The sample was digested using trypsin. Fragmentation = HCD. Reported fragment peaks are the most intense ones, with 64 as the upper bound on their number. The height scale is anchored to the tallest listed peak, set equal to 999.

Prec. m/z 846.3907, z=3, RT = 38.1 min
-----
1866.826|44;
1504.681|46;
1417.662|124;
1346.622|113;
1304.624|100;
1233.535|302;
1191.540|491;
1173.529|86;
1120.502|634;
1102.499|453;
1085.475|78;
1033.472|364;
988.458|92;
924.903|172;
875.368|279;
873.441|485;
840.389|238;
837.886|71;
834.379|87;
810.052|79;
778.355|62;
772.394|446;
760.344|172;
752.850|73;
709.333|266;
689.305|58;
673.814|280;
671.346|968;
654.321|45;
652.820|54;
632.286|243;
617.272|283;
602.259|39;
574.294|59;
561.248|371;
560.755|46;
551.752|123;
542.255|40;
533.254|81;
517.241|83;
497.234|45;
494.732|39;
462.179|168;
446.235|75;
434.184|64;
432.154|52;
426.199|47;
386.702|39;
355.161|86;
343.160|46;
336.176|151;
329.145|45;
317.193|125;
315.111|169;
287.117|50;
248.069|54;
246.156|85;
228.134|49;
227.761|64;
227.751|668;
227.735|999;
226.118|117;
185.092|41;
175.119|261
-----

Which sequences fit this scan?
PGC[Carbamidomethyl]FVAGADINMLASC[Carbamidomethyl]TTPQEAAR
Conf.: 0.99
Alternative assignments: none

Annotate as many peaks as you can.
y1+ = 175.119, y2+ = 246.156, y3+ = 317.193, y4+ = 446.235, y5+ = 574.294, y6+ = 671.346, y6++ = 336.176, y7+ = 772.394, y7++ = 386.702, y8+ = 873.441, y9+ = 1033.472, y9++ = 517.241, y10+ = 1120.502, y10++ = 560.755, y11+ = 1191.540, y12+ = 1304.624, y12++ = 652.820, b3+ = 315.111, b4+ = 462.179, b5+ = 561.248, b6+ = 632.286, b7+ = 689.305, b8+ = 760.344, b9+ = 875.368, b10+ = 988.458, b11+ = 1102.499, b12+ = 1233.535, b13+ = 1346.622, b14+ = 1417.662, b15+ = 1504.681, b18+ = 1866.826, y6-NH3+ = 654.321, y10-H2O++ = 551.752, y11-H2O+ = 1173.529, y13-H2O++ = 709.333, b11-NH3+ = 1085.475, a3+ = 287.117, a4+ = 434.184, a5+ = 533.254, p-H2O+++ = 840.389, internal-PQ = 226.118, internal-IN = 228.134, internal-SC[Carbamidomethyl] = 248.069, internal-QEA = 329.145, internal-DIN = 343.160, internal-PQE = 355.161, internal-PQEA = 426.199, internal-PQEAA = 497.234

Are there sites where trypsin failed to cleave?
There are none.